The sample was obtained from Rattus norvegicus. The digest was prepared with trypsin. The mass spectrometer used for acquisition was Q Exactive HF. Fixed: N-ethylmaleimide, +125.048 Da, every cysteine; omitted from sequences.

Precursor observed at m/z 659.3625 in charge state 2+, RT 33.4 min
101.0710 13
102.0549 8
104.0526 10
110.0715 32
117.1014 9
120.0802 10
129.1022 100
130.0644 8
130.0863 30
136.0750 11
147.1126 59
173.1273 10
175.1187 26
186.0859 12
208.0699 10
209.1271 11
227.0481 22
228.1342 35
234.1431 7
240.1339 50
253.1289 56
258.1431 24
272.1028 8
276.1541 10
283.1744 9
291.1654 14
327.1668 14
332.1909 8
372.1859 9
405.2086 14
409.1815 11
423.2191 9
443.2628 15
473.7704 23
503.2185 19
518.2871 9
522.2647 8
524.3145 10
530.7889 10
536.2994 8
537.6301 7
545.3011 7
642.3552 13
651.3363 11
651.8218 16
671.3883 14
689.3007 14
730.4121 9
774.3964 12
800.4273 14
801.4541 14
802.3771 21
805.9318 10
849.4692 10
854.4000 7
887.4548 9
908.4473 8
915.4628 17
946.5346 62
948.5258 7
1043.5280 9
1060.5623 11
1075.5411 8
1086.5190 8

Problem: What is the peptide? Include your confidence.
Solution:
1) GSLNPGKQLFEK - near certain, 99%

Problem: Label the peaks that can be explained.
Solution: Q immonium = 101.0710; E immonium = 102.0549; F immonium = 120.0802; y1-H2O = 129.1022; y1-NH3 = 130.0863; y1 = 147.1126; b3-H2O = 240.1339; b3 = 258.1431; y2 = 276.1541; internal PGK = 283.1744; b4 = 372.1859; y3-H2O = 405.2086; y3 = 423.2191; y8++ = 473.7704; y4-H2O = 518.2871; internal PGKQL = 524.3145; y9++ = 530.7889; y4 = 536.2994; y7 = 849.4692; y8 = 946.5346; y9-NH3 = 1043.5280; y9 = 1060.5623
Likely interfering peptide: RSGSDWILNGSK, charge 2, m/z 660.34; its peaks: y2 = 234.1431; y3 = 291.1654; b5 = 503.2185; b6 = 689.3007; b7 = 802.3771; b8 = 915.4628; b10 = 1086.5190